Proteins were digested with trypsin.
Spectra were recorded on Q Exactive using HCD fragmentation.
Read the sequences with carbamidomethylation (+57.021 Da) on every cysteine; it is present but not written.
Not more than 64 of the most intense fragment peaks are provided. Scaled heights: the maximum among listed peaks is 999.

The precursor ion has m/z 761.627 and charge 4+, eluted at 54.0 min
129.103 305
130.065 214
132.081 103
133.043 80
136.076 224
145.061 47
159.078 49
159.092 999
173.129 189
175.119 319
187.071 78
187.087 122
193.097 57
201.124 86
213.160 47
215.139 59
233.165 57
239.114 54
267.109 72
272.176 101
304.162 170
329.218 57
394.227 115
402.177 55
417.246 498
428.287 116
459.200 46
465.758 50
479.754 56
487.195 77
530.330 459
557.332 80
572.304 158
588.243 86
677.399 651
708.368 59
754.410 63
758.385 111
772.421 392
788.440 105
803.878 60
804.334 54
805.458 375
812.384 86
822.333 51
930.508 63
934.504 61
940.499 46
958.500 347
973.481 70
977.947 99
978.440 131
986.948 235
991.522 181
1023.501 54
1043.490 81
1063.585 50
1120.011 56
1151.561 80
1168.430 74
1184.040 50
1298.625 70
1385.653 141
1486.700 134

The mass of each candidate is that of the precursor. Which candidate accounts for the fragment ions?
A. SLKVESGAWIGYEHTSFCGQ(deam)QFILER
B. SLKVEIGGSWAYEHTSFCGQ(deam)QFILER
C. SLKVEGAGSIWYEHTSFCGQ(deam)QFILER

Select A (SLKVESGAWIGYEHTSFCGQ(deam)QFILER). b and y ions with a match: 24 for A, 19 for B and 19 for C.

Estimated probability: 0.98
Assigned peaks: 133.043 is immonium C(cam), 136.076 is immonium Y, 145.061 is internal SG, 159.078 is internal GQ(deam)-CO, 159.092 is immonium W, 173.129 is a2, 175.119 is y1, 187.071 is internal GQ(deam), 201.124 is b2, 239.114 is internal HT, 267.109 is internal EH, 304.162 is y2, 329.218 is b3, 394.227 is y6-H2O^2+, 402.177 is internal SGAW, 417.246 is y3, 428.287 is b4, 479.754 is b9^2+, 487.195 is internal GYEH, 530.330 is y4, 557.332 is b5, 677.399 is y5, 754.410 is b8-H2O, 772.421 is b8, 803.878 is y13-NH3^2+, 805.458 is y6, 812.384 is y13^2+, 930.508 is a9, 934.504 is y7, 958.500 is b9, 977.947 is y16-H2O^2+, 978.440 is y16-NH3^2+, 986.948 is y16^2+, 991.522 is y8, 1043.490 is y17^2+, 1120.011 is b20^2+, 1151.561 is y9, 1184.040 is b21^2+, 1298.625 is y10, 1385.653 is y11, 1486.700 is y12